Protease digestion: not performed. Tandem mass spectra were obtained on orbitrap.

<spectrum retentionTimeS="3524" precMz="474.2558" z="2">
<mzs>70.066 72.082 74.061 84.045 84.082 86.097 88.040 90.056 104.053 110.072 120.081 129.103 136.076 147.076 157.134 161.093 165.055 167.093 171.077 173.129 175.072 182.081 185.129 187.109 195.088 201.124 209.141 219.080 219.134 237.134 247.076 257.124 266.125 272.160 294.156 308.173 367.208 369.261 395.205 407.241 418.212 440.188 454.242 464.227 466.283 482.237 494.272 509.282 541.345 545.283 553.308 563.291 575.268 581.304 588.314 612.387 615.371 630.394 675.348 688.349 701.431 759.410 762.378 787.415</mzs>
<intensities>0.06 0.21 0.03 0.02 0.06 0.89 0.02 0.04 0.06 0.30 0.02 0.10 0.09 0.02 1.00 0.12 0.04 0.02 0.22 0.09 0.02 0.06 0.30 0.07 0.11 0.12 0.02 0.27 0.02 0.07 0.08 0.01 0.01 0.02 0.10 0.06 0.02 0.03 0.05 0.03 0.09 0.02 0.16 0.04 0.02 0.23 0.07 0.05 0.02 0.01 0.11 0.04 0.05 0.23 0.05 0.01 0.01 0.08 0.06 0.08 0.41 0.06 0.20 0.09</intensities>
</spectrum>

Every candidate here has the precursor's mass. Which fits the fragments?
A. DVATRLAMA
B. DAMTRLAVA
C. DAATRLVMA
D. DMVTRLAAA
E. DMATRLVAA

Best fit: E
Matched b and y ion counts: 2 for A, 4 for B, 1 for C, 5 for D and 8 for E.

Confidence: 0.99
Assignments: 72.082 is imm V; 74.061 is imm T; 86.097 is imm L/I; 88.040 is a1; 90.056 is y1; 104.053 is imm M; 161.093 is y2; 219.080 is a2; 247.076 is b2; 369.261 is internal-RLV; 575.268 is b5; 612.387 is y6-H2O; 630.394 is y6; 688.349 is b6; 701.431 is y7; 787.415 is b7